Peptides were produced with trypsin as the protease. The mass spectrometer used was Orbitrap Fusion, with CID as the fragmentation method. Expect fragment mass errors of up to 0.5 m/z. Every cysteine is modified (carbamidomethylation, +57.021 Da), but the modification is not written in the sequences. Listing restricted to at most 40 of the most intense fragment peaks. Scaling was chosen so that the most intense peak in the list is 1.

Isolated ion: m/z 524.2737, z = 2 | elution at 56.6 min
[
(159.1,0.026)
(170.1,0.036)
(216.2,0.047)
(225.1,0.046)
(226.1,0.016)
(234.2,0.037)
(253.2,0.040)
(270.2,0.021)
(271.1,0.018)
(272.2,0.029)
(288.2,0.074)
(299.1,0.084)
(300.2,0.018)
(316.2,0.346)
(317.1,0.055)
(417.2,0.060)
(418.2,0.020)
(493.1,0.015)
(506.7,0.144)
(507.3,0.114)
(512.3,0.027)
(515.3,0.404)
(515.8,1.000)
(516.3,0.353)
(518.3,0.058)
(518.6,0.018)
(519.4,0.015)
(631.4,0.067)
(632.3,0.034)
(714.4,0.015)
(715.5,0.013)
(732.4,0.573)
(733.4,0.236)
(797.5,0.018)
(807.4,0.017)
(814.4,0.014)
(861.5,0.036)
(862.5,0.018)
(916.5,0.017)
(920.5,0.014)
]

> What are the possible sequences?
1. WETINAVSK | 0.99

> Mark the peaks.
216.2 = y2-H2O, 234.2 = y2, 288.2 = a2, 299.1 = b2-NH3, 316.2 = b2, 417.2 = b3, 418.2 = b3+i, 512.3 = b4-H2O, 515.3 = precursor-H2O²⁺, 518.3 = y5, 631.4 = y6, 632.3 = y6+i, 732.4 = y7, 733.4 = y7+i, 814.4 = b7, 861.5 = y8, 862.5 = y8+i

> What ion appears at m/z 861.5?
m/z 861.5 represents y8, namely the last 8 residues (ETINAVSK), charge 1+.

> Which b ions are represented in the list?
b2, b3 and b7.

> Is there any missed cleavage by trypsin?
Zero missed sites.

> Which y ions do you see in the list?
y2, y5, y6, y7 and y8.